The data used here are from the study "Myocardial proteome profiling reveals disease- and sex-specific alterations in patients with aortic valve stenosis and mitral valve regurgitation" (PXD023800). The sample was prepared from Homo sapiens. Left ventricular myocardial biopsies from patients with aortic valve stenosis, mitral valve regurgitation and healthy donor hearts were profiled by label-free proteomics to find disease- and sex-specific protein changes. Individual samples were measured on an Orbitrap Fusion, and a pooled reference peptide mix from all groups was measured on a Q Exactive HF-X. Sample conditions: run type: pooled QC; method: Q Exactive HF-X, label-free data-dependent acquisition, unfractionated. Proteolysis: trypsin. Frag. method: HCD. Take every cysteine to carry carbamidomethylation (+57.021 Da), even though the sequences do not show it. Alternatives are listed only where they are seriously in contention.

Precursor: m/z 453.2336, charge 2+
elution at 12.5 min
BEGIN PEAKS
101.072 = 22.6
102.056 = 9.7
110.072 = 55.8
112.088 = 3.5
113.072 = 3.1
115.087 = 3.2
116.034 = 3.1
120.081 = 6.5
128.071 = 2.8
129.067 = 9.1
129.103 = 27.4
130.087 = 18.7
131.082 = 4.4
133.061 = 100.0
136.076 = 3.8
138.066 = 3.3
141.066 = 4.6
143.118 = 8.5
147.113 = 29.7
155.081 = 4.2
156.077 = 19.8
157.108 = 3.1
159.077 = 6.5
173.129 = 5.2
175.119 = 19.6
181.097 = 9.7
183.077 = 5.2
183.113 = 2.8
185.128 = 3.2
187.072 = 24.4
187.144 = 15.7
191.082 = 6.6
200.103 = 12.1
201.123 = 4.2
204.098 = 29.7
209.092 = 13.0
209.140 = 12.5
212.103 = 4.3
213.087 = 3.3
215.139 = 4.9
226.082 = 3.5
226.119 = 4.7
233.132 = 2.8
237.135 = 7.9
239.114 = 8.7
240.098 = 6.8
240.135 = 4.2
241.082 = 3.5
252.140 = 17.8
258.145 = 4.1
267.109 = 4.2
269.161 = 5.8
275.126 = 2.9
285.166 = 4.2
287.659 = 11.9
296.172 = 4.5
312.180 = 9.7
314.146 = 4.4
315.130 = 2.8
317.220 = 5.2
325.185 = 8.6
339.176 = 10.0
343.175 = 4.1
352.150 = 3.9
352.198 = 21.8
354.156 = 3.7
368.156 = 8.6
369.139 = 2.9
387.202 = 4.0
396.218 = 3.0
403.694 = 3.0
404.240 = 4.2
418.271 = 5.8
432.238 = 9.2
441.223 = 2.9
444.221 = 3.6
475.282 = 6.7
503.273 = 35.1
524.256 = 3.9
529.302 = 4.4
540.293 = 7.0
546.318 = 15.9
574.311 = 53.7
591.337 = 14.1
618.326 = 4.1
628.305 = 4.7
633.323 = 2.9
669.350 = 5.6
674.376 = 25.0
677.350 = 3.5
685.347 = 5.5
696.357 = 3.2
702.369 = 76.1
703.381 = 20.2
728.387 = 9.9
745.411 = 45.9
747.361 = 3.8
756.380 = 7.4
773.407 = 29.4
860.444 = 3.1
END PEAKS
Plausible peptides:
- RQFAAQAN - 99%
Modifications: none; Elemental formula: C38H60N14O12; Calculated monoisotopic mass: 904.4515 Da; Bonds covered: 6 of 7; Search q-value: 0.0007; Residues whose order the peaks leave open: R1-Q2
Annotation: {"101.072": "Q immonium", "112.088": "R-NH3 immonium", "116.034": "y1-NH3+", "120.081": "F immonium", "133.061": "y1+", "187.072": "y2-NH3+", "204.098": "y2+", "252.140": "b4++", "285.166": "b2+", "287.659": "b5++", "314.146": "y3-H2O+", "315.130": "y3-NH3+", "343.175": "b6-NH3++", "404.240": "a3+", "432.238": "b3+", "475.282": "a4+", "503.273": "b4+", "546.318": "a5+", "574.311": "b5+", "674.376": "a6+", "685.347": "b6-NH3+", "702.369": "b6+", "745.411": "a7+", "756.380": "b7-NH3+", "773.407": "b7+"}